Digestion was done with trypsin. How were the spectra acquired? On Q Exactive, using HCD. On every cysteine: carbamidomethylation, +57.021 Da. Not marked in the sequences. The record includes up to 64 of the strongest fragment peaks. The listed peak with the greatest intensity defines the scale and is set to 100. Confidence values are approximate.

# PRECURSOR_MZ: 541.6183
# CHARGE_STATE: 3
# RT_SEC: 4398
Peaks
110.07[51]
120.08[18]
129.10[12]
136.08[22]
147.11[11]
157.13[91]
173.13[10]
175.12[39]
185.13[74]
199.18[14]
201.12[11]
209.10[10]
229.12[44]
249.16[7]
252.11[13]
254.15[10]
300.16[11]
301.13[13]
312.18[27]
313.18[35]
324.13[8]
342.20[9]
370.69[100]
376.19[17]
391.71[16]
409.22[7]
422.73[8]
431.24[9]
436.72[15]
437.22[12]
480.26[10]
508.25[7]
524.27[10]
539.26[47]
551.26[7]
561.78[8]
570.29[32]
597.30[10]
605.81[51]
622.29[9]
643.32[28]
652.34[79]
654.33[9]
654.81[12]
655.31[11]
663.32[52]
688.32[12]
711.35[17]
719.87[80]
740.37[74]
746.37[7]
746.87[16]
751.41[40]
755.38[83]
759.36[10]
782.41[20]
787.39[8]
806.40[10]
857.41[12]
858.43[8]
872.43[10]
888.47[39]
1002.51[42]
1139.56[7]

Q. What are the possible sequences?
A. IALDAHNHVLYSNR
Estimated confidence: high, 99%

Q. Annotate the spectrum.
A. 110.07 is imm. H; 136.08 is imm. Y; 157.13 is a2+; 175.12 is y1+; 185.13 is b2+; 201.12 is int. LD-CO; 209.10 is int. AH; 229.12 is int. LD; 252.11 is int. HN; 300.16 is int. ALD; 324.13 is int. DAH; 376.19 is y3+; 436.72 is b8++; 539.26 is y4+; 561.78 is y9-NH3++; 570.29 is y9++; 597.30 is y10-NH3++; 605.81 is y10++; 652.34 is y5+; 654.81 is y11-NH3++; 663.32 is y11++; 711.35 is y12-NH3++; 719.87 is y12++; 746.37 is y13-H2O++; 746.87 is y13-NH3++; 751.41 is y6+; 755.38 is y13++; 872.43 is b8+; 888.47 is y7+; 1002.51 is y8+; 1139.56 is y9+